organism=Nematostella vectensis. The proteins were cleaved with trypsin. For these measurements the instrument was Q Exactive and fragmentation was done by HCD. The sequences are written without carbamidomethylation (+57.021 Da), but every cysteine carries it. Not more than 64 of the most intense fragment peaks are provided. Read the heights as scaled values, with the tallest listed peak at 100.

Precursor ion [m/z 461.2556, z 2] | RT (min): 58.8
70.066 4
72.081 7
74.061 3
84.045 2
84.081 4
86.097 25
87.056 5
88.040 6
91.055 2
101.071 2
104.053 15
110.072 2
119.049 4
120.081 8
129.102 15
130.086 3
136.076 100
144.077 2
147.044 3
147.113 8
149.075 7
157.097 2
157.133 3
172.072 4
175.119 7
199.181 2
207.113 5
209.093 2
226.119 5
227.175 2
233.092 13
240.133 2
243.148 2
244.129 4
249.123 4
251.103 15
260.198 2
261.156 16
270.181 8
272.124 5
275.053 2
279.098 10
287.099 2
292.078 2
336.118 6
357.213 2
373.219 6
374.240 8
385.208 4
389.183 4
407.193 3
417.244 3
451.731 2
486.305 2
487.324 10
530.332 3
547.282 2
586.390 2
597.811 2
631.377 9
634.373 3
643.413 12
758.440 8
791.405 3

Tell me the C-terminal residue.
Lysine, i.e. K.

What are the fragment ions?
ion	m/z
y1	147.113
y2	261.156
y3	374.240
y4	487.324
y5	586.390
y6	643.413
y7	758.440
b2	279.098
b3	336.118
y1-H2O	129.102
y1-NH3	130.086
y2-NH3	244.129
y3-NH3	357.213
a2	251.103
internal-GV	157.097
internal-LL-CO	199.181
internal-LL	227.175
internal-GVL	270.181
internal-DGV	272.124
internal-DGVL	385.208
immonium V	72.081
immonium K-NH3	84.081
immonium L/I	86.097
immonium N	87.056
immonium D	88.040
immonium Y	136.076

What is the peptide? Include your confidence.
YDGVLLNK - 99%

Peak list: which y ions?
y1, y2, y3, y4, y5, y6 and y7.

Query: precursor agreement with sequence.
Computed m/z 461.2556, giving -0.1 ppm error.

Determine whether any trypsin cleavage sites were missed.
Missed sites: 0.

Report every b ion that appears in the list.
b2 and b3.